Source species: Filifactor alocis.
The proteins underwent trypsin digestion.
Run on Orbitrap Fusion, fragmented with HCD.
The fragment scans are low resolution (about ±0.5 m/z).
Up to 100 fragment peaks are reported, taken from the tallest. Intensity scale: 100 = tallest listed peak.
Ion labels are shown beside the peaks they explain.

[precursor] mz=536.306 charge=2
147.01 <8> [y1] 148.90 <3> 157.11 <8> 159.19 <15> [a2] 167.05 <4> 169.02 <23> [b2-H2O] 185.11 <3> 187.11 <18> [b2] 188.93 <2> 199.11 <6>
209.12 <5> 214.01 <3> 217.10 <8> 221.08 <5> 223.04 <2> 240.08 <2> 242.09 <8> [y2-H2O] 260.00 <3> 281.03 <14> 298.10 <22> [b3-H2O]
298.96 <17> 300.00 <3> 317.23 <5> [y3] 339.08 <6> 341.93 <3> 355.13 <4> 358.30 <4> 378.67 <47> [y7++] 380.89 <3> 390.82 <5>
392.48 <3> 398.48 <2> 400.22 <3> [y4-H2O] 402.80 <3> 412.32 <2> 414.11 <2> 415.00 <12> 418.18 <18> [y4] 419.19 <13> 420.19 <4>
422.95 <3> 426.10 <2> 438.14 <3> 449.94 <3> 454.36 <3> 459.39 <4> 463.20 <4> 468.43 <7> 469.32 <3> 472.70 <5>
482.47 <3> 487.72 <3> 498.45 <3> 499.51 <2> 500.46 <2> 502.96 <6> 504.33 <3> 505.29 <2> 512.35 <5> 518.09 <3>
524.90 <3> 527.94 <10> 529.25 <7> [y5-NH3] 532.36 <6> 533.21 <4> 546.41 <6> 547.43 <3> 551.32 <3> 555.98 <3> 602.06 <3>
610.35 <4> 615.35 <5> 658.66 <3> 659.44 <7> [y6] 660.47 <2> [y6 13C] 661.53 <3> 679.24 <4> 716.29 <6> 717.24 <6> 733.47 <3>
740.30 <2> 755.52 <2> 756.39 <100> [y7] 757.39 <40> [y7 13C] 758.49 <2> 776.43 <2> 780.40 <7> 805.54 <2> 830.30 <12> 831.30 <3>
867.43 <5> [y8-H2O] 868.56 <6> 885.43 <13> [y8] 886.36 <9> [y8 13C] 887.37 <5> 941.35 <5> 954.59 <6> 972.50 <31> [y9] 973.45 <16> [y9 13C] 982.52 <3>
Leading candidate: VSEPLQTGIK (0.99)
Monoisotopic mass: 1070.5972 Da; Backbone bonds with an ion: 7 of 9; Organism: Filifactor alocis